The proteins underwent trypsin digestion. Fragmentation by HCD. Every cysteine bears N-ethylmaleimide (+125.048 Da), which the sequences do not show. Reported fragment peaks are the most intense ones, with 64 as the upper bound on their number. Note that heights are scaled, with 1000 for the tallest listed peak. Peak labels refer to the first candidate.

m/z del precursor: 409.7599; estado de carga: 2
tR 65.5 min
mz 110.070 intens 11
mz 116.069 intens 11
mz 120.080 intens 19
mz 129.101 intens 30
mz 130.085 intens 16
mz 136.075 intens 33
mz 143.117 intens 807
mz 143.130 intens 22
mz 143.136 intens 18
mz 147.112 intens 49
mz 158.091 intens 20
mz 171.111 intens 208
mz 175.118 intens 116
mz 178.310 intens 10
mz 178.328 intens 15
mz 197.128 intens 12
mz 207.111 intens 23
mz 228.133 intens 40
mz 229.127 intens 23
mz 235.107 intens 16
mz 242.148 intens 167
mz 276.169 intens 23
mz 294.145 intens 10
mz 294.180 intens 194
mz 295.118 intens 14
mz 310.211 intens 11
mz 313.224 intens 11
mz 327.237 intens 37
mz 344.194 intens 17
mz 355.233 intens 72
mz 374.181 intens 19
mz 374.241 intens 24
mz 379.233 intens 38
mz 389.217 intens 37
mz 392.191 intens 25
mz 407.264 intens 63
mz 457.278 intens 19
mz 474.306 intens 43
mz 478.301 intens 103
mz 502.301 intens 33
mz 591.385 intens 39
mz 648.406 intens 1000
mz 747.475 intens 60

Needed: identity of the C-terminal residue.
K = lysine.

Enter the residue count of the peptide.
Residues: 8.

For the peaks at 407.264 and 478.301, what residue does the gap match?
The two peaks differ by 71.037; this matches alanine (A), residue mass 71.037.

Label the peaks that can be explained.
y1 147.11
y2 294.18
y3 407.26
y4 478.30
y5 591.39
y6 648.41
y7 747.48
y7++ 374.24
b2 171.11
b3 228.13
y1-H2O 129.10
y1-NH3 130.09
y2-H2O 276.17
a2 143.12
internal-GLA 242.15
internal-GLAL 355.23
imm. F 120.08

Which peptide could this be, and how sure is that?
#1 AVGLALFK, probability 99%

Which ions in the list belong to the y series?
y1, y2, y3, y4, y5, y6 and y7.

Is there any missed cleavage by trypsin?
No missed cleavages.

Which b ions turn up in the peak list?
b2 and b3.